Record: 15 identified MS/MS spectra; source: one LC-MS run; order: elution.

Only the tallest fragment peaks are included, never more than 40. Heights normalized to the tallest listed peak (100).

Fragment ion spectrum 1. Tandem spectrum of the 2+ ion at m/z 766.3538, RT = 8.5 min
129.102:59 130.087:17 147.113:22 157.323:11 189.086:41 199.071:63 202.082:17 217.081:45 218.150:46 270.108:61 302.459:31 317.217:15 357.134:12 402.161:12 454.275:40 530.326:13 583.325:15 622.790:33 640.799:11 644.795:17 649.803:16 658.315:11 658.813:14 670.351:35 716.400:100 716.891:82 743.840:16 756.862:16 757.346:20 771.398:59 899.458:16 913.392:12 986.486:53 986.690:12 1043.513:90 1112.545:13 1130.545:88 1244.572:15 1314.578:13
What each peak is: y1 (147.113), y2 (218.150), y3 (317.217), y4 (454.275), y5 (583.325), y6 (670.351), y7 (771.398), y8 (899.458), y9 (986.486), y10 (1043.513), y11 (1130.545), y12 (1244.572), y12^2 (622.790), y13^2 (658.315), b2 (217.081), b4 (402.161), y1-H2O (129.102), y1-NH3 (130.087), y11-H2O (1112.545), y13-NH3^2 (649.803), b2-H2O (199.071), b3-H2O (270.108), a2 (189.086), precursor-H2O^2 (757.346), int(NS) (202.082), y13^2+i (658.813)
Putative peptide: DTANSGSQTSEHVAK
Probability: 99%
Chemical formula: C60H98N20O27; Protein: 15-hydroxyprostaglandin dehydrogenase [NAD(+)] (100122548, A0A7M7H9I1); Precursor neutral mass: 1530.693 Da

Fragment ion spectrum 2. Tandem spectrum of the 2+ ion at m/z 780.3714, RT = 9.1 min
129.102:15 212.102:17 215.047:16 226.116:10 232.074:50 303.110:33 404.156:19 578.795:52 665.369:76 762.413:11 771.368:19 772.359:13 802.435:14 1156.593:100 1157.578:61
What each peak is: y6 (665.369), y7 (802.435), y10 (1156.593), y10^2 (578.795), b2 (232.074), b3 (303.110), b4 (404.156), y1-H2O (129.102), precursor-H2O^2 (771.368), int(PQ) (226.116)
Putative peptide: AC[Carbamidomethyl]ATPQEHPGHQVK
Probability: 90%
Chemical formula: C65H102N22O21S; Precursor neutral mass: 1558.728 Da

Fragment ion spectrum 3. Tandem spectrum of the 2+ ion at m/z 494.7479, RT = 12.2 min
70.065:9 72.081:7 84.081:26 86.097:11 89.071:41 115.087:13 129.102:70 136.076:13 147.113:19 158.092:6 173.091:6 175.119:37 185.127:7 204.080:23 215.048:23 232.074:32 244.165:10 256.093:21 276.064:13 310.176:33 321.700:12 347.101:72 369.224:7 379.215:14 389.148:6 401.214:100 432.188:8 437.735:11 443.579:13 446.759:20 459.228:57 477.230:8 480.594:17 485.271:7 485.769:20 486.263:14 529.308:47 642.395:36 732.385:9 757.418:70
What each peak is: y1 (175.119), y3 (401.214), y4 (529.308), y5 (642.395), y5^2 (321.700), y6 (757.418), y6^2 (379.215), y7^2 (459.228), b2 (232.074), b3 (347.101), y1-NH3 (158.092), a2 (204.080), int(C[Carbamidomethyl]D) (276.064), int(C[Carbamidomethyl]DL) (389.148), immonium P (70.065), immonium K-NH3 (84.081), immonium L/I (86.097)
Putative peptide: AC[Carbamidomethyl]DLKPER
Probability: 99%
Chemical formula: C40H69N13O14S; Protein: Glycerol-3-phosphate dehydrogenase (100113822, A0A7M7QC69); Precursor neutral mass: 987.481 Da

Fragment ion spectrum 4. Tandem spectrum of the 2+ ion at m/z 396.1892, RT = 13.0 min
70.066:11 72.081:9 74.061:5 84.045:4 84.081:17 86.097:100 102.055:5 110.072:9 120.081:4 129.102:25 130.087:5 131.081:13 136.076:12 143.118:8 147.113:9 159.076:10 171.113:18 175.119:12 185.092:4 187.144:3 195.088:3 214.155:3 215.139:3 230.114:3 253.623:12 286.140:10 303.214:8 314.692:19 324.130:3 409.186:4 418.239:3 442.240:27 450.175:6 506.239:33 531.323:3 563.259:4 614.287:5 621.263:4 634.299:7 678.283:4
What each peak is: y1 (175.119), y3 (409.186), y4 (506.239), y4^2 (253.623), y5 (621.263), y6 (678.283), b2 (171.113), b3 (286.140), y4-CH4SO (442.240), y6-CH4SO (614.287), a2 (143.118), int(PS) (185.092), immonium P (70.066), immonium L/I (86.097)
Putative peptide: LGDPSM[Oxidation]R
Probability: 98%
Chemical formula: C31H54N10O12S; Precursor neutral mass: 790.364 Da

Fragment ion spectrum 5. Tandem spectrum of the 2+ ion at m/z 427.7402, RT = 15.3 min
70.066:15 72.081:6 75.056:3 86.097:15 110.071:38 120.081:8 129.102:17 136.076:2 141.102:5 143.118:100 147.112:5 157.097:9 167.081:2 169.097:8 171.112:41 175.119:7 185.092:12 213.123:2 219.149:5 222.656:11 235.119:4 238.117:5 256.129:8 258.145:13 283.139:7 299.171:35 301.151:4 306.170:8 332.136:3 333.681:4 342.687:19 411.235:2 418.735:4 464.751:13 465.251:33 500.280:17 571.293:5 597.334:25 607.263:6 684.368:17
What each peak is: y1 (147.112), y5 (500.280), y6 (597.334), y6^2 (299.171), y7 (684.368), y7^2 (342.687), b2 (171.112), b3 (258.145), y1-H2O (129.102), y4-H2O (411.235), y7-H2O^2 (333.681), a2 (143.118), precursor-H2O^2 (418.735), int(PA-CO) (141.102), int(SP-CO) (157.097), int(SP-H2O) (167.081), int(PA) (169.097), int(SP) (185.092), int(SPA-H2O) (238.117), int(SPA) (256.129), int(PGQ) (283.139), immonium P (70.066), immonium L/I (86.097)
Putative peptide: GISPAPGQK
Probability: 99%
Chemical formula: C37H63N11O12; Precursor neutral mass: 853.466 Da

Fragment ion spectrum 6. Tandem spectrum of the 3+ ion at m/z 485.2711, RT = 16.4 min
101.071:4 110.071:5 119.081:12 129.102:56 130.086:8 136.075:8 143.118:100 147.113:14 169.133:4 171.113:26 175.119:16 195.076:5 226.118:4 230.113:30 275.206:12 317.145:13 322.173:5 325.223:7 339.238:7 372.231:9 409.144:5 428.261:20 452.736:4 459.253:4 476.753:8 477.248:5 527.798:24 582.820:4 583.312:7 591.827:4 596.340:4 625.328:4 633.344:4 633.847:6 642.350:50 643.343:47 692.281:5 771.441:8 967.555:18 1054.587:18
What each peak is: y1 (147.113), y4 (459.253), y6 (643.343), y6^2 (322.173), y7 (771.441), y9 (967.555), y10 (1054.587), y10^2 (527.798), y11^2 (591.827), y12^2 (642.350), b2 (171.113), y1-H2O (129.102), y1-NH3 (130.086), y6-H2O (625.328), y11-H2O^2 (582.820), y11-NH3^2 (583.312), y12-H2O^2 (633.344), a2 (143.118), int(PQ) (226.118), int(TQ) (230.113), int(TQS) (317.145), int(PVK) (325.223), int(PVKPSS) (596.340), immonium Q (101.071), y12-H2O^2+i (633.847)
Putative peptide: AVTQSPVKPSSPQK
Probability: 99%
Chemical formula: C63H108N18O21; Protein: Uncharacterized protein (A0A7M7LJU2); Precursor neutral mass: 1452.791 Da

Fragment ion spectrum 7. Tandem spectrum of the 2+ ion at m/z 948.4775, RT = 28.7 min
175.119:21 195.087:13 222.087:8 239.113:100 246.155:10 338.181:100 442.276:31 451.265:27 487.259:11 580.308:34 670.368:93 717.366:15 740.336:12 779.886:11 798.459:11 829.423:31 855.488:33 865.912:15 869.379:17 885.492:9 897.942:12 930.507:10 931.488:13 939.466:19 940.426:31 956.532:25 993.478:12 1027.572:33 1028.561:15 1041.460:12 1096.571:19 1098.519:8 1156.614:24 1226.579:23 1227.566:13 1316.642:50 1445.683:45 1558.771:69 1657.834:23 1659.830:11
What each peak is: y1 (175.119), y2 (246.155), y4 (442.276), y6 (670.368), y7 (798.459), y8 (855.488), y9 (956.532), y10 (1027.572), y11 (1156.614), y12 (1316.642), y13 (1445.683), y14 (1558.771), y14^2 (779.886), y15 (1657.834), y15^2 (829.423), y16^2 (897.942), b2 (239.113), b3 (338.181), b4 (451.265), b5 (580.308), b6 (740.336), b7 (869.379), b8 (940.426), b9 (1041.460), b11 (1226.579), precursor-H2O^2 (939.466)
Putative peptide: THVLEC[Carbamidomethyl]EATGKPMPVAR
Probability: 99%
Chemical formula: C80H134N24O25S2; Precursor neutral mass: 1894.940 Da

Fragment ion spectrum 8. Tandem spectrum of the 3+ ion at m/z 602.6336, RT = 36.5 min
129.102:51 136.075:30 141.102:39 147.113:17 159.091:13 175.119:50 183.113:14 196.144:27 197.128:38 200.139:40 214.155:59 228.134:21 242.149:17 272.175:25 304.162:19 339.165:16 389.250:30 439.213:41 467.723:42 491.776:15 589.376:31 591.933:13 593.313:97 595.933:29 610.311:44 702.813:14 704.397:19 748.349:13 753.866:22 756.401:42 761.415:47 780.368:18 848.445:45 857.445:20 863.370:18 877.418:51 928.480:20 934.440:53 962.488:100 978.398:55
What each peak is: y1 (175.119), y8 (756.401), y9 (857.445), y10 (928.480), y13^2 (610.311), y16^2 (753.866), a2 (272.175), immonium W (159.091)
Putative peptide: IWDATPGHATPGATTPGR
Probability: 90%
Chemical formula: C79H120N24O25; Precursor neutral mass: 1804.879 Da
Probable co-eluting peptide: QINSGDSITIR, charge 2, m/z 602.32; its peaks: b2 (242.149), y3 (389.250), y6 (704.397), y7 (761.415), y8 (848.445), y9 (962.488)

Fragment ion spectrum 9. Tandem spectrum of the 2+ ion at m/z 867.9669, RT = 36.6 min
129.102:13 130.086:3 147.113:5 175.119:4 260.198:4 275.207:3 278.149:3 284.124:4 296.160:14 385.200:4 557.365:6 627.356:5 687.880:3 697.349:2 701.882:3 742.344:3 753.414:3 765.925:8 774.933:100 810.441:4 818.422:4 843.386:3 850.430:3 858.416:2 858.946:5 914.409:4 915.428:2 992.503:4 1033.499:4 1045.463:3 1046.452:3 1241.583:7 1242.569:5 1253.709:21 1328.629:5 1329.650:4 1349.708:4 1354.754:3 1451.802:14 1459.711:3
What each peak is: y1 (147.113), y2 (260.198), y5 (557.365), y11 (1253.709), y11^2 (627.356), y12 (1354.754), y13 (1451.802), y14^2 (774.933), b3 (284.124), y1-H2O (129.102), y1-NH3 (130.086), y14-H2O^2 (765.925), int(PPT-H2O) (278.149), int(PPT) (296.160), int(PVNEEK) (697.349)
Putative peptide: DAPPTPVNEEKPTVIK
Probability: 99%
Chemical formula: C77H127N19O26; Protein: Serine/threonine-protein phosphatase (100118015, A0A7M7IWT6); Precursor neutral mass: 1733.919 Da

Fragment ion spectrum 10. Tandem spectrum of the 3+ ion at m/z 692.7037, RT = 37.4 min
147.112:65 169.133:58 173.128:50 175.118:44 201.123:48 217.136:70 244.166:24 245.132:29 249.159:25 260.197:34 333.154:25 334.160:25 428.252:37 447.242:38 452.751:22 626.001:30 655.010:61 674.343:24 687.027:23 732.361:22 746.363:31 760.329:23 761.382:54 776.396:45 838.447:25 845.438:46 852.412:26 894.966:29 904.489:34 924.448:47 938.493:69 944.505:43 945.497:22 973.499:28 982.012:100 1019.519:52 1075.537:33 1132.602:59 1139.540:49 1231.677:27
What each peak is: y1 (147.112), y2 (260.197), y6 (776.396), y7 (904.489), y7^2 (452.751), y8 (1019.519), y9 (1132.602), y10 (1231.677), y16^2 (938.493), y16^3 (626.001), y17^2 (982.012), y17^3 (655.010), b2 (201.123), b7 (746.363), b8 (845.438), b9 (944.505), b15^2 (852.412), y17-NH3^2 (973.499), a2 (173.128), precursor-NH3^3 (687.027)
Putative peptide: ISSSDKQVVLDKC[Carbamidomethyl]NEIIK
Probability: 99%
Chemical formula: C88H154N24O31S; Protein: Heat shock 70 kDa protein cognate 4 (100114493, A0A7M6UWG2); Precursor neutral mass: 2075.089 Da

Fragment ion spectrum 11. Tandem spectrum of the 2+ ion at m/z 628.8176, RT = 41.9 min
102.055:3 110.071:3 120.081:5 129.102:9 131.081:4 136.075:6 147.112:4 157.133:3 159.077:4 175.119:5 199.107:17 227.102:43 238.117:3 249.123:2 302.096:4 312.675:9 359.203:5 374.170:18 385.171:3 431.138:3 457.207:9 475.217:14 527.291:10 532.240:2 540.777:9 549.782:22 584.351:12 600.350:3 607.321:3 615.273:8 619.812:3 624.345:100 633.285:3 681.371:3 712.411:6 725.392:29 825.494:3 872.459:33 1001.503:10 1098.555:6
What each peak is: y1 (175.119), y3 (359.203), y5 (527.291), y6 (624.345), y6^2 (312.675), y7 (725.392), y8 (872.459), y9 (1001.503), y10 (1098.555), y10^2 (549.782), b2 (159.077), b4 (385.171), b5 (532.240), b6 (633.285), y6-NH3 (607.321), y10-H2O^2 (540.777), b3-H2O (238.117), b6-H2O (615.273), a2 (131.081), precursor-H2O^2 (619.812), int(TP) (199.107), int(PE) (227.102), int(FT) (249.123), int(PEF) (374.170), int(TPEF) (475.217), immonium E (102.055), immonium F (120.081)
Putative peptide: GTPEFTPPAPSR
Probability: 99%
Chemical formula: C56H85N15O18; Protein: carnitine O-palmitoyltransferase (100121693, A0A7M7TAB8); Precursor neutral mass: 1255.621 Da

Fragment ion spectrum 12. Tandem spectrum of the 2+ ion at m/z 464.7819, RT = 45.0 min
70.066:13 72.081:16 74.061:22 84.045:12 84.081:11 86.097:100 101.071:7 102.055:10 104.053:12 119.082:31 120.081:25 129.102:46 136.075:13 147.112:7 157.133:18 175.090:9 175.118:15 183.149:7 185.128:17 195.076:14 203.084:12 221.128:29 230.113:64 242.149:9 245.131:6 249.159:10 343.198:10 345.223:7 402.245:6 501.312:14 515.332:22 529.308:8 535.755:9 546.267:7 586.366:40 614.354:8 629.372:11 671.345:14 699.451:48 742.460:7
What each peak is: y1 (175.118), y3 (345.223), y5 (515.332), y6 (586.366), y7 (699.451), b2 (230.113), b3 (343.198), a1 (74.061), int(LA-CO) (157.133), int(LA) (185.128), int(QL) (242.149), immonium V (72.081), immonium Q-NH3 (84.045), immonium L/I (86.097), immonium Q (101.071)
Putative peptide: TQLAAVIGR
Probability: 99%
Chemical formula: C40H73N13O12; Protein: MICOS complex subunit MIC60 (100123668, A0A7M7LUE4); Precursor neutral mass: 927.549 Da

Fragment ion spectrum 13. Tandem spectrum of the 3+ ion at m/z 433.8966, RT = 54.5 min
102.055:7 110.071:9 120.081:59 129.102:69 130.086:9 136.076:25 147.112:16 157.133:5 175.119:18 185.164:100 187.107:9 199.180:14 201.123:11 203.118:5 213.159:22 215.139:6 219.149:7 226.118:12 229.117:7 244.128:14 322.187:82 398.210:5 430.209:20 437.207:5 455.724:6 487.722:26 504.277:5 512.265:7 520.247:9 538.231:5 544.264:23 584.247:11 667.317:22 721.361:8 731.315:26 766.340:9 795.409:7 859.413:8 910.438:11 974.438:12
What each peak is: y1 (175.119), y2 (322.187), y4 (584.247), y5 (731.315), y6 (859.413), y6^2 (430.209), y7 (974.438), y7^2 (487.722), y8^2 (544.264), b2 (213.159), y4-CH4SO (520.247), y5-CH4SO (667.317), y6-CH4SO (795.409), y6-CH4SO^2 (398.210), y7-CH4SO (910.438), y7-CH4SO^2 (455.724), y8-CH4SO^2 (512.265), a2 (185.164), int(ID-CO) (201.123), int(ID) (229.117), int(DK) (244.128), int(IDKF) (504.277), int(DKFM[Oxidation]) (538.231), immonium F (120.081)
Putative peptide: VIIDKFM[Oxidation]DFR
Probability: 99%
Chemical formula: C60H94N14O16S; Protein: N-acyl-aliphatic-L-amino acid amidohydrolase (A0A7M7R4K2); Precursor neutral mass: 1298.668 Da

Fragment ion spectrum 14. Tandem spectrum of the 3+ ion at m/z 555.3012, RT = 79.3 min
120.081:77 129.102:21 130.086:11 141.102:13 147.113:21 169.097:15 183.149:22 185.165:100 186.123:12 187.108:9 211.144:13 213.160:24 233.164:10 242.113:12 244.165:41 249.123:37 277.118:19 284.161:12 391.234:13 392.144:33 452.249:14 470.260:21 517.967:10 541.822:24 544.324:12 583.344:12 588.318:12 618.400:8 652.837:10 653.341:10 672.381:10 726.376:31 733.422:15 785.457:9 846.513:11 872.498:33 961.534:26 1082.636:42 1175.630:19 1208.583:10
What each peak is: y1 (147.113), y2 (244.165), y3 (391.234), y5 (618.400), y6 (733.422), y7 (846.513), y8 (961.534), y10 (1175.630), y10^2 (588.318), y11^2 (652.837), y12^2 (726.376), b2 (213.160), y1-H2O (129.102), y1-NH3 (130.086), a2 (185.165), int(FE-CO) (249.123), int(FE) (277.118), int(FED) (392.144), immonium F (120.081), y11^2+i (653.341)
Putative peptide: VIFEDVDIDKVFPK
Probability: 99%
Chemical formula: C79H122N16O23; Precursor neutral mass: 1662.882 Da

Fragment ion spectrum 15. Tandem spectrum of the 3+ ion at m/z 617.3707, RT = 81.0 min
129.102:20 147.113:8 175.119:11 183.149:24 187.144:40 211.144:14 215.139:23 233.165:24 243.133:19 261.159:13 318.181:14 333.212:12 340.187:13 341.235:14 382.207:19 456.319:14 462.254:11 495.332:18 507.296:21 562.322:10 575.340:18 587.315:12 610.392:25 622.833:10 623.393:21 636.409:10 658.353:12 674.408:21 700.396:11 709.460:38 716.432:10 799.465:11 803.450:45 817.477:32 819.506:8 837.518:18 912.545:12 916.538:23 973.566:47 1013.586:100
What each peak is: y1 (147.113), y3 (333.212), y4 (462.254), y5 (575.340), y6 (674.408), y7 (803.450), y8 (916.538), y9 (1013.586), y9^2 (507.296), b2 (215.139), b4 (456.319), b6 (610.392), b7 (709.460), b8 (837.518), y1-H2O (129.102), y10-H2O^2 (562.322), b8-H2O (819.506), a2 (187.144), int(LP-CO) (183.149), int(LP) (211.144), int(LE) (243.133), int(PLE) (340.187), int(PGVQ) (382.207)
Putative peptide: TLKLPGVQPLEVLESVK
Probability: 99%
Chemical formula: C85H148N20O25; Protein: E1 ubiquitin-activating enzyme (A0A7M7T829); Precursor neutral mass: 1849.090 Da
Probable co-eluting peptide: IFGVTTLDIVR, charge 2, m/z 617.36; its peaks: y1 (175.119), b2 (261.159), b3 (318.181), y6 (716.432), y7 (817.477), y9 (973.566)

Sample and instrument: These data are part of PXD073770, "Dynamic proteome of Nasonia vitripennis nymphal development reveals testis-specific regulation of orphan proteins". Taxon: Nasonia vitripennis. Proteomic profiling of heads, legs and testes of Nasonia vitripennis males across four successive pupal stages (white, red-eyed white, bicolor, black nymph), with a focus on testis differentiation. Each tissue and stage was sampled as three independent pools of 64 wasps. Digestion: trypsin. Analysis was carried out on Q Exactive HF.